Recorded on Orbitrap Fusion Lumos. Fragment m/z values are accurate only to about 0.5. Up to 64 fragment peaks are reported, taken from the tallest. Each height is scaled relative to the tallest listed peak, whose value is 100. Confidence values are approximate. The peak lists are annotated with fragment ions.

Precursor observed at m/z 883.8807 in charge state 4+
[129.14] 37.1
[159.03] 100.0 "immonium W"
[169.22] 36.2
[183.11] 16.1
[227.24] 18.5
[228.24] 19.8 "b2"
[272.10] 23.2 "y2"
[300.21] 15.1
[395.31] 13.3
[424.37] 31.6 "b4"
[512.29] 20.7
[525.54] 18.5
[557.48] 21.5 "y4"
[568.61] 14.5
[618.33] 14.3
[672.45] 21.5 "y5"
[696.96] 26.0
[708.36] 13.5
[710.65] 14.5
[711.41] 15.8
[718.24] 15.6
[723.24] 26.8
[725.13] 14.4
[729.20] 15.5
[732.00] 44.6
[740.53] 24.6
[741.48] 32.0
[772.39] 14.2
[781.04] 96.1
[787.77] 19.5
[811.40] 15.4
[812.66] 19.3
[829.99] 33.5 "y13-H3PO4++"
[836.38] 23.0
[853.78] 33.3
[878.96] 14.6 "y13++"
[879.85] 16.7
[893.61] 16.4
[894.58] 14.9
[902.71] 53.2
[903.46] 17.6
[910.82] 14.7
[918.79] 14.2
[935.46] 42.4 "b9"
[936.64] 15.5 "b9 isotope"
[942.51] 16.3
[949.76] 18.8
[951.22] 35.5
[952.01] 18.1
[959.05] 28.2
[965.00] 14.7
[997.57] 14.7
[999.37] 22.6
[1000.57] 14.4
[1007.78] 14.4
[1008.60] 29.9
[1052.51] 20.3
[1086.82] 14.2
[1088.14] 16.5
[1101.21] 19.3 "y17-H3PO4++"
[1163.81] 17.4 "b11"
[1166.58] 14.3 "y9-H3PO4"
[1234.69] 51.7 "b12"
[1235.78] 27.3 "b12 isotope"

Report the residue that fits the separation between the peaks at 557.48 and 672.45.
A gap of 114.97 fits aspartate (D), residue mass 115.03.

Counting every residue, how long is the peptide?
A total of 29 residues.

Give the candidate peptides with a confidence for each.
- KVPVPEGLDLDAWINEPLS[Phospho]DS[Phospho]ES[Phospho]EDERPR, 99%

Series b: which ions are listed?
b2, b4, b9, b11 and b12.

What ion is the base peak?
m/z 159.03 is immonium W: the immonium ion of tryptophan.